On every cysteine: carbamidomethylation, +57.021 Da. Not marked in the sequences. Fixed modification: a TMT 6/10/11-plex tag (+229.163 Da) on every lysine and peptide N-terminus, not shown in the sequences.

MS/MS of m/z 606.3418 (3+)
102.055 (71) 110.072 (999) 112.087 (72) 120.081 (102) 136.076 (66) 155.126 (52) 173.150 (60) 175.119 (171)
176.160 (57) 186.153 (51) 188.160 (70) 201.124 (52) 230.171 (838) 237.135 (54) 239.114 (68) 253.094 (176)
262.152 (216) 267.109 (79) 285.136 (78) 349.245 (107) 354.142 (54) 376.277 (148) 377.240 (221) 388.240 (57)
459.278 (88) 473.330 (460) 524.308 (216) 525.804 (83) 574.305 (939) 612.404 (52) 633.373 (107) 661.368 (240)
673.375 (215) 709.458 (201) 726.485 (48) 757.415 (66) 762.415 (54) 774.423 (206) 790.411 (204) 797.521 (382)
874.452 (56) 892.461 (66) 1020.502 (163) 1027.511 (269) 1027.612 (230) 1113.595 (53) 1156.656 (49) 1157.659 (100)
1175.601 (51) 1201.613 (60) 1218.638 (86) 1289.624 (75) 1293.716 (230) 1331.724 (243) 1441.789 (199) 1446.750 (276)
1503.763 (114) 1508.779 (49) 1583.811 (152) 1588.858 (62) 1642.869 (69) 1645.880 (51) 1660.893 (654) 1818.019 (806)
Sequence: FFHETEAPRPK
Confidence: secure, 99%
Elemental formula: C79[13C]8H131N19[15N]2O21; Theoretical neutral mass: 1816.0037 Da; Intensity explained: 45%; Cleavages seen: 8 of 10; From protein: NADH dehydrogenase [ubiquinone] 1 alpha subcomplex subunit 6 (NDUFA6, P56556); Organism: Homo sapiens; Precursor neutral mass: 1816.004 Da; Order taken from the database: T5-E6, P8-R9
What each peak is:
  376.28 y1
  473.33 y2
  726.49 y4
  797.52 y5
  1027.61 y7
  1156.66 y8
  1293.72 y9
  377.24 b1
  524.31 b2
  661.37 b3
  790.41 b4
  1020.50 b6
  612.40 y3-NH3
  709.46 y4-NH3
  349.25 a1
  633.37 a3
  762.42 a4
  102.06 immonium E
  110.07 immonium H
  112.09 immonium R-NH3
  120.08 immonium F
  230.17 tag ion

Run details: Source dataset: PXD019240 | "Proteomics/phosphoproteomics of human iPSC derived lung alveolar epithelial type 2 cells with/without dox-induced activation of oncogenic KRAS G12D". Organism: Homo sapiens. Experimental condition: strain: iPSC line with NKX2-1 GFP and SFTPC tdTomato reporters; material: iPSC-derived alveolar epithelial type 2 cells; genotype: doxycycline-inducible KRAS G12D in AAVS1; extract: whole proteome; tmt mix: doxycycline vs vehicle. The peptides result from digestion with trypsin. Recorded on Q Exactive HF-X. Peaks come from MaxQuant's processed lists, in which most multiply charged fragments are given as 1+.